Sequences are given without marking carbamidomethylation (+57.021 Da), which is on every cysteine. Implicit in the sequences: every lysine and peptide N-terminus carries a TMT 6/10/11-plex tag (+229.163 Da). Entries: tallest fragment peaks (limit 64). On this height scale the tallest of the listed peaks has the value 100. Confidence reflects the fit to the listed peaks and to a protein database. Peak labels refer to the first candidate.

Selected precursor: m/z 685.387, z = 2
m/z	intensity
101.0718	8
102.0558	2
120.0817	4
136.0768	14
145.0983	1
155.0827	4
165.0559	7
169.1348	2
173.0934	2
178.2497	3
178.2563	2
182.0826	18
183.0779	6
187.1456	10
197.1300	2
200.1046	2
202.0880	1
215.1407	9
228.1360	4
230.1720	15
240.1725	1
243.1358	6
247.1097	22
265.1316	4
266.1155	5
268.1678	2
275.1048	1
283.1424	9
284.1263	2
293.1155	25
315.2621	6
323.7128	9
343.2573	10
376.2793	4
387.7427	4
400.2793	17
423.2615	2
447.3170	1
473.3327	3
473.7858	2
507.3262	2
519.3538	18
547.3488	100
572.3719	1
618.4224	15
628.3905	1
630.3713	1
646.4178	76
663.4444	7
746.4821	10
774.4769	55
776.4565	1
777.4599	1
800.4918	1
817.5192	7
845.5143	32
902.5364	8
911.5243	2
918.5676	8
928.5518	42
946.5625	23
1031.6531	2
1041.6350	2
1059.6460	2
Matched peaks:
- 182.0826: y1 +Y
- 343.2573: b1 +L
- 400.2793: b2 +G
- 547.3488: b3 +F
- 646.4178: b4 +V
- 774.4769: b5 +Q
- 845.5143: b6 +A
- 946.5625: b7 +T
- 1059.6460: b8 +I
- 293.1155: y2-H2O
- 928.5518: b7-H2O
- 1041.6350: b8-H2O
- 315.2621: a1
- 519.3538: a3
- 618.4224: a4
- 746.4821: a5
- 817.5192: a6
- 918.5676: a7
- 1031.6531: a8
- 145.0983: internal AT-CO
- 155.0827: internal AT-H2O
- 173.0934: internal AT
- 187.1456: internal TI-CO
- 197.1300: internal TI-H2O
- 200.1046: internal QA
- 215.1407: internal TI
- 228.1360: internal VQ
- 243.1358: internal IE
- 101.0718: Imm-Q
- 102.0558: Imm-E
- 120.0817: Imm-F
- 136.0768: Imm-Y
- 230.1720: tag ion
Hits:
- LGFVQATIEY | 0.99
Mods: only the fixed ones; Theoretical neutral mass: 1368.7492 Da; Explained intensity: 82%; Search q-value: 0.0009; Taxon: Desulfitobacterium hafniense; Precursor neutral mass: 1368.759 Da; Order taken from the database: none

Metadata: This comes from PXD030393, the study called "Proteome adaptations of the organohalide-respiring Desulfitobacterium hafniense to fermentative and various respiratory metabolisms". The sample under study is from Desulfitobacterium hafniense DCB-2. Sample conditions: strain: DCB-2; material: cells; extract: OFF-Gel peptide fraction; fraction: 01. The peptides come from proteins digested with trypsin. Data were collected with HCD fragmentation on Orbitrap Fusion Lumos.